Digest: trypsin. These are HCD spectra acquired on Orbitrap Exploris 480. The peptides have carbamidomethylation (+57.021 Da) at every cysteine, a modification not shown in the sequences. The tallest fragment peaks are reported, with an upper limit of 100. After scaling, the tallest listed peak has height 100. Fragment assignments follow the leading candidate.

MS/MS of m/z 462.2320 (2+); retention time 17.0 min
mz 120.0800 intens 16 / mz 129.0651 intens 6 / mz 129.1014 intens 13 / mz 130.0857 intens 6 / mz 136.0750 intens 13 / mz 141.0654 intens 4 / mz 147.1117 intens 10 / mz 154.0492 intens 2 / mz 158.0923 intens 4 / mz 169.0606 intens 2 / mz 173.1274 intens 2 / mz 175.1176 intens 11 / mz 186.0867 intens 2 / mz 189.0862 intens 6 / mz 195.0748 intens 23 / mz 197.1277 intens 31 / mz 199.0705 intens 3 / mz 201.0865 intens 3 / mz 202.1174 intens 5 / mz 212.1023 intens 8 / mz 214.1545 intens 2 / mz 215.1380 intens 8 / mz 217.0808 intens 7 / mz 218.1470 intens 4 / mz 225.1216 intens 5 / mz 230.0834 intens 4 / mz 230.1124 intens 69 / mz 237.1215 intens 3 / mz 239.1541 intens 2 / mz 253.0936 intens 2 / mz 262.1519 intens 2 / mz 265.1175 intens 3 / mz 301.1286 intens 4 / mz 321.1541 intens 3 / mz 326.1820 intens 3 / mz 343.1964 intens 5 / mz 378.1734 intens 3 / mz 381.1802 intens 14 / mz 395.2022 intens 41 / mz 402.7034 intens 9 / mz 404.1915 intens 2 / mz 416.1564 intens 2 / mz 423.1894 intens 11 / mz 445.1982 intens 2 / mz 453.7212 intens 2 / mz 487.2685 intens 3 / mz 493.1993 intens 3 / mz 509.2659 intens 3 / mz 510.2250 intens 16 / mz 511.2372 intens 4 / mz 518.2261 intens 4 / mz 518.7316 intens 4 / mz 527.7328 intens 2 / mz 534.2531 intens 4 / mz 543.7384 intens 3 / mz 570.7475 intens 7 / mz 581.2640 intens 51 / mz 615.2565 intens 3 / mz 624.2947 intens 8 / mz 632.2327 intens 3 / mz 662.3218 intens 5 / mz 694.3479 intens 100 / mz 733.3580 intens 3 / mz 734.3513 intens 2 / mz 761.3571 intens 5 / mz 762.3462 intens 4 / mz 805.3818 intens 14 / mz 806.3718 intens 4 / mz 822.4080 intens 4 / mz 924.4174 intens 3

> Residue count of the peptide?
8 residues in total.

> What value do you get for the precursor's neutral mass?
First m/z − 1.00728, then × 2: 922.449 Da.

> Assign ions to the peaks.
y1 +R 175.12, y3 +GY 395.20, y4 +D 510.23, y5 +A 581.26, y6 +L 694.35, y7 +Q 822.41, b2 +TQ 230.11, b3 +L 343.20, y1-NH3 158.09, y2-NH3 321.15, y3-NH3 378.17, y4-NH3 493.20, y7-NH3 805.38, y7-H2O^2 402.70, b2-H2O 212.10, a2 202.12, prec-NH3^2 453.72, Imm-Y 136.08

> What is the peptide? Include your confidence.
TQLADGYR
Confidence: confident